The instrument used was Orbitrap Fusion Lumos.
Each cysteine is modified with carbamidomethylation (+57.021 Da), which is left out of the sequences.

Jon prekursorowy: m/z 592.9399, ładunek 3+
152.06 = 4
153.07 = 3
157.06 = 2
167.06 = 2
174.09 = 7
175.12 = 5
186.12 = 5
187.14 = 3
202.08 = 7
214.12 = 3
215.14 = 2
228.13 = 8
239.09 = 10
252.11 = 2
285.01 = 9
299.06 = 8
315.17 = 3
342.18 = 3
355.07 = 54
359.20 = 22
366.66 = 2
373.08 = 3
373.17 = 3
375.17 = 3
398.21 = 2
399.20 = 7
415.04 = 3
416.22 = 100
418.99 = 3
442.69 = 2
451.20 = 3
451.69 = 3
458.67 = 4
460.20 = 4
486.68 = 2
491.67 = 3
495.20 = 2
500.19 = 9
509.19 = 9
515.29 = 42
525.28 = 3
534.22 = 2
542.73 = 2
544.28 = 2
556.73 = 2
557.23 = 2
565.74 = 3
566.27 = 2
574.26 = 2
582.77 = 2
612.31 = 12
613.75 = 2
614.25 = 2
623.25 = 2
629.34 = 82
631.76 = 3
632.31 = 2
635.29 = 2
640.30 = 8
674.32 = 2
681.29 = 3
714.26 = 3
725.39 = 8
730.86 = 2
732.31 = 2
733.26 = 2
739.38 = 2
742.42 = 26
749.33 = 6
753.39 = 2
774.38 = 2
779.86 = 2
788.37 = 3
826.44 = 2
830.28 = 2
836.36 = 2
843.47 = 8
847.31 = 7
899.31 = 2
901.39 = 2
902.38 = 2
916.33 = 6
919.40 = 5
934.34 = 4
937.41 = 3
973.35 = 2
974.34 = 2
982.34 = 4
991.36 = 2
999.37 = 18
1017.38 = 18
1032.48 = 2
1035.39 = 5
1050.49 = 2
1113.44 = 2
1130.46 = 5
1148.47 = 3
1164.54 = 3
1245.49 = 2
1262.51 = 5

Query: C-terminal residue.
That is arginine (R).

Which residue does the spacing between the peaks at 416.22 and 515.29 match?
Taking the difference yields 99.07, in agreement with valine (V), residue mass 99.07.

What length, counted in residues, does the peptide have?
Residues: 16.

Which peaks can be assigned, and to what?
175.12  y_1 +R
359.20  y_3 +PS
416.22  y_4 +G
515.29  y_5 +V
629.34  y_6 +N
742.42  y_7 +L
843.47  y_8 +T
788.37  y_14(2+)
202.08  b_2 +NS
315.17  b_3 +L
566.27  b_5 +NH
733.26  b_6 +S(ph)
847.31  b_7 +N
934.34  b_8 +S
1035.39  b_9 +T
1148.47  b_10 +L
1262.51  b_11 +N
631.76  b_11(2+)
681.29  b_12(2+) +V
342.18  y_3-NH3
398.21  y_4-H2O
399.20  y_4-NH3
612.31  y_6-NH3
725.39  y_7-NH3
826.44  y_8-NH3
739.38  y_14-H3PO4(2+)
779.86  y_14-NH3(2+)
635.29  b_6-H3PO4
749.33  b_7-H3PO4
830.28  b_7-NH3
375.17  b_7-H3PO4(2+)
836.36  b_8-H3PO4
916.33  b_8-H2O
458.67  b_8-H2O(2+)
937.41  b_9-H3PO4
1017.38  b_9-H2O
509.19  b_9-H2O(2+)
1050.49  b_10-H3PO4
1130.46  b_10-H2O
565.74  b_10-H2O(2+)
1164.54  b_11-H3PO4
1245.49  b_11-NH3
582.77  b_11-H3PO4(2+)
623.25  b_11-NH3(2+)
632.31  b_12-H3PO4(2+)
174.09  a_2
186.12  int. NV-CO
187.14  int. TL-CO
214.12  int. NV
215.14  int. TL
228.13  int. LN
252.11  int. NH

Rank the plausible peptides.
NSLNHS(ph)NSTLNVGPSR, near certain

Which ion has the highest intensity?
That peak, m/z 416.22, is y_4: the last 4 residues (GPSR), charge 1+.